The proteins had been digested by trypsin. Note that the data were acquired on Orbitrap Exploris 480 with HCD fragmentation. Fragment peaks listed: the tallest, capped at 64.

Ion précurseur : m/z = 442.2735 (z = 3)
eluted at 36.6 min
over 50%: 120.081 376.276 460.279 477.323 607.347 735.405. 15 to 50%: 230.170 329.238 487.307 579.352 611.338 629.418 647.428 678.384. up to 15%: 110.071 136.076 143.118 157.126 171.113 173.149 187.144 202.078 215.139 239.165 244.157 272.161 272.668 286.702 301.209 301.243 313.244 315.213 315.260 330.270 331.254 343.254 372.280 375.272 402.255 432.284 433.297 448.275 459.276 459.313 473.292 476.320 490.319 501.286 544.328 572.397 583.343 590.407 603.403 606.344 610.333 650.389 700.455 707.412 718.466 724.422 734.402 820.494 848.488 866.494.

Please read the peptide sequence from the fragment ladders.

Precursor m/z 442.2735, charge 3+, neutral mass 1323.799 Da.

y ions read from the C-terminal end; the starting point is water plus a proton (19.018):
y1 376.276: +357.258 = K(+229.16)
y2 477.323: +101.047 = T
y3 590.407: +113.084 = L/I
y4 647.428: +57.021 = G
y5 718.466: +71.038 = A
The whole peptide (MH+) lies 606.34 above the last y ion, matching a stretch of undetermined residues

b series, N-terminal residue first, counted from a proton (1.007):
b1 329.238: +328.231 = V with the terminal +229.16
b2 460.279: +131.041 = M
b3 607.347: +147.068 = F
b4 678.384: +71.037 = A
b5 735.405: +57.021 = G
b6 848.488: +113.083 = L/I
Last b ion to whole peptide (MH+, less water): 458.31 = maybe K(+229.16) + T; order not shown

(+229.16)-VMFAGLTK(+229.16) matches; calculated mass 1323.799 Da. The ladders do not distinguish L from I.

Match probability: 0.99
Explained peaks: imm(F) (120.081) | internal GL-CO (143.118) | internal GL (171.113) | internal LT-CO (187.144) | internal LT (215.139) | cleaved tag (230.170) | y2^2 (239.165) | internal GLT (272.161) | y3-H2O^2 (286.702) | a1 (301.243) | y4-H2O^2 (315.213) | b1 (329.238) | y1 (376.276) | a2 (432.284) | y2-H2O (459.313) | b2 (460.279) | y2 (477.323) | y3-H2O (572.397) | a3 (579.352) | y3 (590.407) | b3 (607.347) | y4-H2O (629.418) | y4 (647.428) | a4 (650.389) | b4 (678.384) | y5-H2O (700.455) | a5 (707.412) | y5 (718.466) | b5 (735.405) | a6 (820.494) | b6 (848.488)